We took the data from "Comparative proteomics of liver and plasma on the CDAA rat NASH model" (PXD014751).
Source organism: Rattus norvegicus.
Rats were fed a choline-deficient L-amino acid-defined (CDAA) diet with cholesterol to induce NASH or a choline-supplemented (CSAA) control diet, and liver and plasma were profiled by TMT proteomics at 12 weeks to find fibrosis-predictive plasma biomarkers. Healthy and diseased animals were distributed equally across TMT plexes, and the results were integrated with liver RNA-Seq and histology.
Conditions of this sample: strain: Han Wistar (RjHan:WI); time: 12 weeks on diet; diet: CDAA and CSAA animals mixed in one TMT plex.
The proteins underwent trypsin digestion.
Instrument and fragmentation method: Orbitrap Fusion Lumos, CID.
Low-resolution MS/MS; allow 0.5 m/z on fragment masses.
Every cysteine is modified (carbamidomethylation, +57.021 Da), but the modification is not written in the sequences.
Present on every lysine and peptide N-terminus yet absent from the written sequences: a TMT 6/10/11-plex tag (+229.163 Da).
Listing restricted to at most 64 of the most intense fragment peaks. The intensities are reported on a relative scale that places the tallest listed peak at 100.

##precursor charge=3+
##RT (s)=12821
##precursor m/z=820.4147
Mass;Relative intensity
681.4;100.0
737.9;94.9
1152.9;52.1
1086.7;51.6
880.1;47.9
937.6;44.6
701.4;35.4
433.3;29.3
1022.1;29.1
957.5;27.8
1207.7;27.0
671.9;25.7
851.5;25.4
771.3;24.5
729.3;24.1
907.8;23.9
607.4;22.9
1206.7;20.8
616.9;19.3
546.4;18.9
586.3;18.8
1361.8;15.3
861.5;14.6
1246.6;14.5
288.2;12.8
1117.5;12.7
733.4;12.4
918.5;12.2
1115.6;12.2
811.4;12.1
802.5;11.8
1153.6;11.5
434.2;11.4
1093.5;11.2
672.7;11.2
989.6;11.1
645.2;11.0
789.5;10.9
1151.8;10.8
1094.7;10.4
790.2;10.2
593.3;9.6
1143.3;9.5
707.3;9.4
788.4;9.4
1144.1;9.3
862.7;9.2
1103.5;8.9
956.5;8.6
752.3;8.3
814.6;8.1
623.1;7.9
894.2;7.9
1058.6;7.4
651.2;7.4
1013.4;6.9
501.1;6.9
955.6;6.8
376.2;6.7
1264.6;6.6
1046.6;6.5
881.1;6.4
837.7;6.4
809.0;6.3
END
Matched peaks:
mz,ion
288.2,y2 +LR
546.4,y4 +EE
645.2,y5 +V
918.5,y7 +CL
1046.6,y8 +Q
1117.5,y9 +A
1246.6,y10 +E
752.3,y12(2+) +QE
880.1,y14(2+) +RV
937.6,y15(2+) +D
1058.6,y17(2+) +IE
586.3,b3 +NIE
701.4,b4 +D
956.5,b6 +RV
607.4,b8(2+) +QE
671.9,b9(2+) +E
707.3,b10(2+) +A
771.3,b11(2+) +Q
851.5,b12(2+) +C
907.8,b13(2+) +L
957.5,b14(2+) +V
1022.1,b15(2+) +E
1086.7,b16(2+) +E
1143.3,b17(2+) +L
814.6,precursor-H2O(3+)
Call: NIEDRVQEEAQCLVEELR
Probability: 0.98
Other contenders: none found
Modified residues: only the fixed ones; Calculated mass: 2458.2325 Da; Precursor error: -4.2 ppm; Share of listed intensity explained: 44%; Backbone bonds with an ion: 14 of 17; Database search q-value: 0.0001